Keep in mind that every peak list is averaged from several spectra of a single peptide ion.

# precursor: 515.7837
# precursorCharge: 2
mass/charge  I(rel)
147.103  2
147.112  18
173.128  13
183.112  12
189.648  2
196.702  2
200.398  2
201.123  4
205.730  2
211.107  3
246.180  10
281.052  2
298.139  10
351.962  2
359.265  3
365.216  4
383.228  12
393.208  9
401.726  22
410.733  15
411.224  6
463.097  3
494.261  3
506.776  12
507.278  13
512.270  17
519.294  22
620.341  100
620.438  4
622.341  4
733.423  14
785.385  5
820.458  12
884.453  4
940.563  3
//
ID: Q(-17.03)VSLTC(+57.02)LVK, almost certain
Modified residues: cyclisation to pyroglutamate on Q1 and carbamidomethylation on C6 | Formula: C45H79N11O14S | Matched intensity: 91% | Backbone bonds with an ion: 7 of 8
Fragment assignments:
  147.112 y1
  173.128 internal SL-CO
  183.112 a2
  201.123 internal SL
  211.107 b2
  246.180 y2
  298.139 b3
  359.265 y3
  383.228 a4
  393.208 b4-H2O
  401.726 y7-H2O++
  410.733 y7++
  411.224 b4
  494.261 b5-H2O
  506.776 prec-H2O++
  507.278 prec-H2O++ M+1
  512.270 b5
  519.294 y4
  620.341 y5
  733.423 y6
  785.385 b7
  820.458 y7
  884.453 b8

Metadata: Fragmentation method: HCD.